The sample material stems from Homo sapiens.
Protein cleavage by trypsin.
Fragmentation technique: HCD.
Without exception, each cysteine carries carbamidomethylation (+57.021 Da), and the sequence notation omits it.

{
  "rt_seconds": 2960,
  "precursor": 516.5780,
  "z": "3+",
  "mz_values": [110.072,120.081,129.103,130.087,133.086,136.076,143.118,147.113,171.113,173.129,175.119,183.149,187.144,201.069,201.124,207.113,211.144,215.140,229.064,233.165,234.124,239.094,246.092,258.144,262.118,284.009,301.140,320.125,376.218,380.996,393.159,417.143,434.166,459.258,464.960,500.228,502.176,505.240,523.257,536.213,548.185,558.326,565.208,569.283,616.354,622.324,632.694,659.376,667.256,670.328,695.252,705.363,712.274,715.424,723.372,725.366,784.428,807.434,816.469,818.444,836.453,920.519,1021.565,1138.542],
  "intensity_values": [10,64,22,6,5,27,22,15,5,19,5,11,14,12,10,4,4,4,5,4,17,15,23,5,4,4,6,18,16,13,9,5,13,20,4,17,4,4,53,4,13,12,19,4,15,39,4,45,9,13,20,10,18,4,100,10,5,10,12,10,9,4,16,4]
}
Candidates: {"MNFGDFLTVM[+15.9949]TQK": "almost certain"}
Chemical formula: C68H106N16O21S2 | Monoisotopic mass: 1546.7160 Da | Precursor mass error: -2.5 ppm | Protein match: Centrin-2 (CETN2, P41208) | Precursor neutral mass: 1546.712 Da
Explained peaks: 723.372 (y(6)), 120.081 (immonium F), 523.257 (y(4)), 659.376 (y(6)-64), 622.324 (y(5)), 246.092 (b(2)), 129.103 (y(1)-18), 459.258 (y(4)-64), 695.252 (b(6)-17), 565.208 (b(5)), 173.129 (int(TV-28)), 320.125 (int(FGD)), 712.274 (b(6)), 234.124 (int(NF-28)), 376.218 (y(3)), 147.113 (y(1)), 187.144 (int(LT-28)), 548.185 (b(5)-17), 434.166 (int(NFGD)), 558.326 (y(5)-64), 818.444 (y(7)-18), 201.124 (int(TV)), 705.363 (y(6)-18), 393.159 (b(3)), 836.453 (y(7)), 130.087 (y(1)-17), 258.144 (y(2)-17), 229.064 (b(2)-17), 262.118 (int(NF)), 1138.542 (y(10)-17), 215.140 (int(LT)), 569.283 (y(10)-18^2+), 505.240 (y(4)-18)